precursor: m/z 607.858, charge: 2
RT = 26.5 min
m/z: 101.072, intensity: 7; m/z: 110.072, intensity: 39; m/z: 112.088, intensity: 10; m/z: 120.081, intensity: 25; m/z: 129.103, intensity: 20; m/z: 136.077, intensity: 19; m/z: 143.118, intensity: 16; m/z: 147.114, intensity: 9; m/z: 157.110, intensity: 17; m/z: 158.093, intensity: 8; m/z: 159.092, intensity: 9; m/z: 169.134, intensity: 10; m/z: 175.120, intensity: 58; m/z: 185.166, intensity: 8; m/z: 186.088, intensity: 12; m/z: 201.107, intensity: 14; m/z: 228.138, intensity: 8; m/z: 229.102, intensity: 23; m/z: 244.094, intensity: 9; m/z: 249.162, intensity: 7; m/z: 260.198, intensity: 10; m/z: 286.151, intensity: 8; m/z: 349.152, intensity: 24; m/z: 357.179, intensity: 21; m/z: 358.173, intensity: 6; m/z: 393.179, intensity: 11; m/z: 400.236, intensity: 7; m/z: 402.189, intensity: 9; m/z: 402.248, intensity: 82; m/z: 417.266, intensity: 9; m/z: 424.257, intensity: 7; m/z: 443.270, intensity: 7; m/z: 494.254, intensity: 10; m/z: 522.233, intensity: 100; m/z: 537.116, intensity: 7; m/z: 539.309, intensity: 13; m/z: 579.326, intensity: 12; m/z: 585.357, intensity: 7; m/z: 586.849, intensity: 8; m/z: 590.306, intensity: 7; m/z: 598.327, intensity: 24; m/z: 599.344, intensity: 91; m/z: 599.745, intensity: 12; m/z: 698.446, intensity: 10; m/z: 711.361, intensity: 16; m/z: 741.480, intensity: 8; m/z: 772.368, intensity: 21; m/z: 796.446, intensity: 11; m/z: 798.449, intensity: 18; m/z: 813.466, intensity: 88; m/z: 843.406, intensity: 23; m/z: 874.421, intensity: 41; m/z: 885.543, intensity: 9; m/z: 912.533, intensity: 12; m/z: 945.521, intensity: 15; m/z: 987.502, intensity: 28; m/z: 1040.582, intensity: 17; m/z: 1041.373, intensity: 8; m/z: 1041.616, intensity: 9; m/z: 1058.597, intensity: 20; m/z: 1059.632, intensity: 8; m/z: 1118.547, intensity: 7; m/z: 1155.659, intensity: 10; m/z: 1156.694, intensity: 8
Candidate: RLFPAIDVQR
Confidence: 99%
Modifications: none; Calculated mass: 1213.6931 Da; Intensity explained: 43%; Bonds covered: 8 of 9; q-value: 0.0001; Neutral mass: 1213.701 Da
Peak identities:
| m/z | ion |
|---|---|
| 599.344 | precursor-NH3++ |
| 813.466 | b7 |
| 402.248 | y3 |
| 175.120 | y1 |
| 120.081 | imm(F) |
| 1058.597 | y9 |
| 798.449 | y7 |
| 157.110 | y1-H2O |
| 1040.582 | b9 |
| 945.521 | y8 |
| 912.533 | b8 |
| 796.446 | b7-NH3 |
| 698.446 | b6 |
| 112.088 | imm(R-NH3) |
| 417.266 | b3 |
| 158.093 | y1-NH3 |
| 286.151 | y2-NH3 |
| 585.357 | b5 |
| 101.072 | imm(Q) |
| 400.236 | b3-NH3 |

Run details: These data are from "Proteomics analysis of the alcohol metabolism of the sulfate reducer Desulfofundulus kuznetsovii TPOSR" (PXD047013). The sample originates from Desulfofundulus sp. TPOSR. Sample conditions: strain: TPOSR (DSM 110707); genome: GCF_011393055.1; material: cells; treatment: lactate (20 mM) as electron donor; time: mid-exponential phase. Cleavage enzyme: trypsin. Peptides were fragmented with HCD and the spectra were recorded on Orbitrap Exploris 480.